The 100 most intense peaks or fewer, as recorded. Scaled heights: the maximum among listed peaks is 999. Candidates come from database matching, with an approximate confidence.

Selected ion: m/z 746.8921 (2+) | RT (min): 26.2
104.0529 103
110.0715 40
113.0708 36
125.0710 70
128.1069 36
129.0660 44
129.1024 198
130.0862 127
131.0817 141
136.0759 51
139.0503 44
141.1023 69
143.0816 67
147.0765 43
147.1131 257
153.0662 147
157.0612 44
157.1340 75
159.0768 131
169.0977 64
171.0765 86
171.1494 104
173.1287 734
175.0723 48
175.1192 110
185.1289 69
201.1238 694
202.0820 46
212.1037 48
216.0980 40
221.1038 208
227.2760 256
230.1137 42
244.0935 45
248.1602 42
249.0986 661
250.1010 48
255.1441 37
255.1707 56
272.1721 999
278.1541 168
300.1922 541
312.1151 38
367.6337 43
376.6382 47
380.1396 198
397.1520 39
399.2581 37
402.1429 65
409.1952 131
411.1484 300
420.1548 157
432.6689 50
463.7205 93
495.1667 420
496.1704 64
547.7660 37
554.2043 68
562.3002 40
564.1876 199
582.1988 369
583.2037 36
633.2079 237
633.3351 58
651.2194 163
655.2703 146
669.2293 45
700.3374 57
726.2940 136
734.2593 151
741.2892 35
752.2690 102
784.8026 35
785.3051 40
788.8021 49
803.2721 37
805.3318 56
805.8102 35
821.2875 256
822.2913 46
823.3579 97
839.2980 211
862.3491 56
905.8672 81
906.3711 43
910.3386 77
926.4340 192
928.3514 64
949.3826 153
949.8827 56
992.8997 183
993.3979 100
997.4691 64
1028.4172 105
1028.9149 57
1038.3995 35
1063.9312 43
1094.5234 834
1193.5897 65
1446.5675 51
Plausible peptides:
1. SIVVPAPEAQNDPR 99%
Precursor mass error: +1.0 ppm | Share of listed intensity explained: 34% | Backbone bonds with an ion: 8 of 13 | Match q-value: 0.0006 | Residues the ladder does not order: S1-I2, P7-E8, A9-D12
Annotation: 173.13 a2, 175.12 y1, 201.12 b2, 255.14 y2-NH3, 272.17 y2, 300.19 b3, 399.26 b4, 463.72 y8(2+), 547.77 y10(2+), 655.27 internal PEAQND, 700.34 y6, 926.43 y8, 997.47 y9, 1094.52 y10, 1193.59 y11

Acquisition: Digestion was done with trypsin. Precursor fragmentation: HCD.